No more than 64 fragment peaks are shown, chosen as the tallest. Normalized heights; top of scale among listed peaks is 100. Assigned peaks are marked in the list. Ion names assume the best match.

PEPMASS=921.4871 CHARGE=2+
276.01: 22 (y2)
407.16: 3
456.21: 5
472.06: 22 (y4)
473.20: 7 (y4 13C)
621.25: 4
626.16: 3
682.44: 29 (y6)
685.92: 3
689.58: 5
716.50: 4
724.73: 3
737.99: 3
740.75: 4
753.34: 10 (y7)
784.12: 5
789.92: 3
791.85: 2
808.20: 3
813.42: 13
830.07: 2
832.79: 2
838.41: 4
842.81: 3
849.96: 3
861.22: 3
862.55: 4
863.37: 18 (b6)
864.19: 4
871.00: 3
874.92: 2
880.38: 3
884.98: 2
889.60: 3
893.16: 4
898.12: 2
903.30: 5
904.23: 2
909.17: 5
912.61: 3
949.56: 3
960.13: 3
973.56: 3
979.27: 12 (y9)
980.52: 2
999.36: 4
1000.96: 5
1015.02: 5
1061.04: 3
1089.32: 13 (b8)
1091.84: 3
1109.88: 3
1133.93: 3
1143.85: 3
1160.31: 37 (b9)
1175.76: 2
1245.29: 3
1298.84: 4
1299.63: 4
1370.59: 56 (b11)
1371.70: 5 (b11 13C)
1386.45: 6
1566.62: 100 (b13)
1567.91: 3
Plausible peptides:
  (tmt)-VTGTQFPEAPLPVPC(cam) [almost certain]
Formula: C81[13C]4H133N18[15N]O24S; Theoretical neutral mass: 1840.9596 Da; Precursor mass error: +0.0 ppm; Cleavages seen: 5 of 14; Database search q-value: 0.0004; Protein match: Bifunctional epoxide hydrolase 2 (Ephx2, P34914); Species: Mus musculus; Precursor neutral mass: 1840.960 Da; Stretches of unproven order: V1-F6, P7-E8, P10-L11, P12-V13, P14-C15

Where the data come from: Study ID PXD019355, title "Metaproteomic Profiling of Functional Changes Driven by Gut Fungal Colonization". The sample material stems from Mus musculus. Recorded for this sample: material: jejunal tissue. Digestion: trypsin. Instrument: Orbitrap Fusion Lumos; fragmentation: CID. Fragments were measured at unit resolution, so match them within 0.5 m/z.